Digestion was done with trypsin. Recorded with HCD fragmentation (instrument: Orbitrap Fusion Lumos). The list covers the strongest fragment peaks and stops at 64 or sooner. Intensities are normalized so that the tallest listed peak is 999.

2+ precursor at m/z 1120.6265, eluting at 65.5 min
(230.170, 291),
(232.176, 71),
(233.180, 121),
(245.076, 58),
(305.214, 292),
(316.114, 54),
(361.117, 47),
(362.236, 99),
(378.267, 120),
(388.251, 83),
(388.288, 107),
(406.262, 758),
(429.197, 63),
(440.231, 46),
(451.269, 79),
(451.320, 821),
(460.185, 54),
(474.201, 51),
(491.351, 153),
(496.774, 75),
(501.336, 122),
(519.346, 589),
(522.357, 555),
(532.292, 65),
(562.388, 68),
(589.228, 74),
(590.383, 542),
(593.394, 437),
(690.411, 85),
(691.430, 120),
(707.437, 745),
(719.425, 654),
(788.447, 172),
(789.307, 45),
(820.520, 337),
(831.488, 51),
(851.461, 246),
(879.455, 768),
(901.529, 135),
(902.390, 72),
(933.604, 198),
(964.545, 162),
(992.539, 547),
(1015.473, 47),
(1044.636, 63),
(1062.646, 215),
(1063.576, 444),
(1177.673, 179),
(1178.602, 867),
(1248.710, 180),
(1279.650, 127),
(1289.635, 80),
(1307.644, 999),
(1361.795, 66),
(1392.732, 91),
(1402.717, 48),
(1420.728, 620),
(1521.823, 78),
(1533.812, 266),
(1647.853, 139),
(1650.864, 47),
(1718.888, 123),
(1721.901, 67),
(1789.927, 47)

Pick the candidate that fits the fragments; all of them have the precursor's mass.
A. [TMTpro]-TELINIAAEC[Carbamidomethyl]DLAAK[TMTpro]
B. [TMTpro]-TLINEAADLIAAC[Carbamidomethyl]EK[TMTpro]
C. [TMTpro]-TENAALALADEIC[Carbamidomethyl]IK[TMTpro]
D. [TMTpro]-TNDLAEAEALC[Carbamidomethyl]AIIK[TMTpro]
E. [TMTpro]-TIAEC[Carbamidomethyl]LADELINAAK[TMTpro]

E

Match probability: 0.99
Explained peaks: int. DE = 245.076, whole tag = 305.214, int. ADE = 316.114, int. AEC[Carbamidomethyl] = 361.117, a1 = 378.267, b1 = 406.262, int. LADE = 429.197, y1 = 451.320, int. C[Carbamidomethyl]LAD = 460.185, int. IAEC[Carbamidomethyl] = 474.201, a2 = 491.351, b2-H2O = 501.336, b2 = 519.346, y2 = 522.357, a3 = 562.388, b3 = 590.383, y3 = 593.394, y4-NH3 = 690.411, a4 = 691.430, y4 = 707.437, b4 = 719.425, y5 = 820.520, a5 = 851.461, b5 = 879.455, y6 = 933.604, a6 = 964.545, b6 = 992.539, y7-H2O = 1044.636, y7 = 1062.646, b7 = 1063.576, y8 = 1177.673, b8 = 1178.602, y9 = 1248.710, a9 = 1279.650, b9-H2O = 1289.635, b9 = 1307.644, y10 = 1361.795, a10 = 1392.732, b10-H2O = 1402.717, b10 = 1420.728, y11 = 1521.823, b11 = 1533.812, b12 = 1647.853, y12 = 1650.864, b13 = 1718.888, y13 = 1721.901, b14 = 1789.927